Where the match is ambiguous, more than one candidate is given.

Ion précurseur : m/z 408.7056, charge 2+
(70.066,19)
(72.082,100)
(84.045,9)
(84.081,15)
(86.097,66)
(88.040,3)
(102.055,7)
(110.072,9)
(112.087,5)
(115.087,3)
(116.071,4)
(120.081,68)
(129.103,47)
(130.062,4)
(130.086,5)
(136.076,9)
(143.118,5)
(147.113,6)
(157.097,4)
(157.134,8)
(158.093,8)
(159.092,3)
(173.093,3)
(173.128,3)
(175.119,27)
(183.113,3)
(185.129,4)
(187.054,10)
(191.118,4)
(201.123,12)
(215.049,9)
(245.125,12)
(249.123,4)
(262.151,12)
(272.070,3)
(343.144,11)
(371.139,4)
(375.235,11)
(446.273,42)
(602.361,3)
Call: [Gln->pyro-Glu]-QC[Carbamidomethyl]VLASR
Est. probability: 45%
Close rivals: [Gln->pyro-Glu]-QC[Carbamidomethyl]VIASR (45%)
Explained peaks under the best match:
72.082: imm. V
84.045: a1
86.097: imm. L/I
112.087: imm. R-NH3
157.134: int. LA-CO
158.093: y1-NH3
175.119: y1
185.129: int. LA
245.125: y2-NH3
262.151: y2
272.070: b2
343.144: a3
371.139: b3
446.273: y4

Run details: Proteolysis was carried out with trypsin. Fragmentation = HCD.